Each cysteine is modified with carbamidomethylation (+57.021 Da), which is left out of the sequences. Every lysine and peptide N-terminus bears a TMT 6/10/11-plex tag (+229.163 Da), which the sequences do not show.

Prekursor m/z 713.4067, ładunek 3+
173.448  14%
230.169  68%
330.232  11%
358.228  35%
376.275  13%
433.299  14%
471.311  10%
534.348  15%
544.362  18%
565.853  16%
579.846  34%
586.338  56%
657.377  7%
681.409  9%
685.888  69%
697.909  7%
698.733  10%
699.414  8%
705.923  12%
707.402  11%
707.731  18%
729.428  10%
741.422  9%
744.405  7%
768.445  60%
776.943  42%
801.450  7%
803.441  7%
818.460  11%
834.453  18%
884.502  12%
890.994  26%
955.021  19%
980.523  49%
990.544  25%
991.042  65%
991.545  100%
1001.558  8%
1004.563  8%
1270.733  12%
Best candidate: QLDASGKPDSFTGK 0.99
Modifications: only the fixed ones
Chemical formula: C86[13C]12H159N20[15N]3O29
Monoisotopic mass: 2137.1988 Da
Error: -0.2 ppm
Backbone bonds with an ion: 11 of 13
Protein: Oxygen-evolving enhancer protein 1-1, chloroplastic (PSBO1, P23321)
Location: 217-230
Species: Arabidopsis thaliana
Order not shown by the fragments: G6-K7, P8-D9
Fragment assignments:
mz,ion
230.169,cleaved tag
330.232,a1
358.228,b1
376.275,y1
433.299,y2
471.311,b2
534.348,y3
579.846,b7++
586.338,b3
657.377,b4
681.409,y4
685.888,b9++
697.909,y9++
707.402,prec-H2O+++
707.731,prec-NH3+++
741.422,y10++
744.405,b5
768.445,y5
776.943,y11++
834.453,y12++
890.994,y13++
980.523,y7

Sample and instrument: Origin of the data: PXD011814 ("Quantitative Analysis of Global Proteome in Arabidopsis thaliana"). Organism: Arabidopsis thaliana. Sample conditions: material: seedling. The enzyme used for digestion was trypsin. MS instrument: Q Exactive | fragmentation: HCD.